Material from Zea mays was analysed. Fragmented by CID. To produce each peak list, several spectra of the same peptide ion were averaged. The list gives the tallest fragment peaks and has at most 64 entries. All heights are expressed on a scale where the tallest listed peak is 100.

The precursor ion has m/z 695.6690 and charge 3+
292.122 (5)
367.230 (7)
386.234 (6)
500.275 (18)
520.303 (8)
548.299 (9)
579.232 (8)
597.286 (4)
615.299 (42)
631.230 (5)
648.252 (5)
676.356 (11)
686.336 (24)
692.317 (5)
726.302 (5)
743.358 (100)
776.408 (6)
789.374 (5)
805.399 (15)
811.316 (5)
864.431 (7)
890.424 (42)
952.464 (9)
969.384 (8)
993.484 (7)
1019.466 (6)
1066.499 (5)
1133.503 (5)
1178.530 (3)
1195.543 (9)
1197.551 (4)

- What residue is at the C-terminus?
  Lysine, written K.

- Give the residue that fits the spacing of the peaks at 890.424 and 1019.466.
  Spacing 129.042 -> glutamate (E), residue mass 129.043.

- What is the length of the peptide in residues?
  Peptide length = 20 residues.

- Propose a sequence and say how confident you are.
  #1 LLSAYQEFNEFGADGGPAAK: 0.99

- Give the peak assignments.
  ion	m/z
int YQ	292.122
b4-H2O	367.230
y4	386.234
y6	500.275
a5	520.303
b5	548.299
y7-H2O	597.286
y7	615.299
b6	676.356
y8	686.336
y9	743.358
b7	805.399
y10	890.424
b8	952.464
y11	1019.466
b9	1066.499
y12	1133.503
b10	1195.543